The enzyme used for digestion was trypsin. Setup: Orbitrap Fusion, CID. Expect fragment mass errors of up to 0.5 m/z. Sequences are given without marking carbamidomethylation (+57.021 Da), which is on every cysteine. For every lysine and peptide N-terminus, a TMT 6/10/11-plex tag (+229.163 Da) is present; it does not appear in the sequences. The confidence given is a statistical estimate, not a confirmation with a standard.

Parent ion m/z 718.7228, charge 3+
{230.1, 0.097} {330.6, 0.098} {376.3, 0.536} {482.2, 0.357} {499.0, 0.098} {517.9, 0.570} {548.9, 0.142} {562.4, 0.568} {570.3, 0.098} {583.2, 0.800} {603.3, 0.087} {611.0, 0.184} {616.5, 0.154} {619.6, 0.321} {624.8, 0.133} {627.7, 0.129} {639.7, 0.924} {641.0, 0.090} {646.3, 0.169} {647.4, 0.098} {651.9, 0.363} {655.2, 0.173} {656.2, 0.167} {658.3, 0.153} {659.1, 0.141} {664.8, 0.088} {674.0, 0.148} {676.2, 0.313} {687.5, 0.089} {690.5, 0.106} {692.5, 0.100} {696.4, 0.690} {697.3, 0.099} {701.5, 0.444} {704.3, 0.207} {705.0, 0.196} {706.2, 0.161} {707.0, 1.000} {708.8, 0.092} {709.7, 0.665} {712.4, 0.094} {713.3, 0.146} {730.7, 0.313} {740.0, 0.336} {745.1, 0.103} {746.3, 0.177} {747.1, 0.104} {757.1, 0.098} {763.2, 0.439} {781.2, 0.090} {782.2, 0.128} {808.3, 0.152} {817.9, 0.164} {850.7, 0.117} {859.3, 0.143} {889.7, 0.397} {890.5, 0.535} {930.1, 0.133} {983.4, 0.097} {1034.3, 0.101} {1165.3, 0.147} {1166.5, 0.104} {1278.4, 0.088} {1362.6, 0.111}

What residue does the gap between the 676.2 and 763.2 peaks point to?
The two peaks differ by 87.0; this matches serine (S), residue mass 87.0.

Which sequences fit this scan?
LCESMIAMLLSNWK, 0.99

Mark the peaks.
y1 = 376.3, b7++ = 517.9, y2 = 562.4, b8++ = 583.2, b9++ = 639.7, y3-H2O = 658.3, y3 = 676.2, b10-H2O++ = 687.5, b10++ = 696.4, b11-H2O++ = 730.7, b11++ = 740.0, y4-NH3 = 746.3, y4-NH3 13C = 747.1, y4 = 763.2, b13++ = 889.7, b7 = 1034.3, b8 = 1165.3, b8 13C = 1166.5, b9 = 1278.4

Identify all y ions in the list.
y1, y2, y3 and y4.

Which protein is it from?
Serine/threonine-protein phosphatase (PAPYR_7373, A0ABQ8UFR1), residues 486 to 499.

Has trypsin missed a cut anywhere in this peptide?
None.

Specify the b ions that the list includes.
b7, b8, b9, b10, b11 and b13.